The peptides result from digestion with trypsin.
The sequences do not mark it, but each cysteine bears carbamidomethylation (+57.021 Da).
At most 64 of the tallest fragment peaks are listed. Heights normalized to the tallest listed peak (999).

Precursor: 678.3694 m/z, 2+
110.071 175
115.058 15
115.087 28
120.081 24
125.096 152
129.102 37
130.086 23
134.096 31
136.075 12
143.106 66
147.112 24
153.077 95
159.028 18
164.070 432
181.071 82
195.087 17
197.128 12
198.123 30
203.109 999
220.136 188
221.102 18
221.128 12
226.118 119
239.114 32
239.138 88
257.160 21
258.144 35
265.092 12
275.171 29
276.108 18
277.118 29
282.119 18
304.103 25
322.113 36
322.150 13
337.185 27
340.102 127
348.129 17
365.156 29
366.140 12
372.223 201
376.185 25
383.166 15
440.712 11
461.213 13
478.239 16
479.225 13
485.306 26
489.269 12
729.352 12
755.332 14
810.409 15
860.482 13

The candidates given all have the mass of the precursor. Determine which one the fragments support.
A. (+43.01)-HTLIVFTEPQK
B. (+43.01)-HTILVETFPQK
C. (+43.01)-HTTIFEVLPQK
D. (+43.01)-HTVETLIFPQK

Answer: C
b and y ions that find a matching peak: 5 for A, 5 for B, 8 for C and 5 for D.

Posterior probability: 0.90
Annotation:
110.071 immonium H
120.081 immonium F
129.102 y1-H2O
130.086 y1-NH3
147.112 y1
153.077 a1
181.071 b1
257.160 y2-H2O
258.144 y2-NH3
275.171 y2
282.119 b2
365.156 b3-H2O
372.223 y3
376.185 int(FEV)
383.166 b3
478.239 b4-H2O
485.306 y4
489.269 int(IFEV)
860.482 y7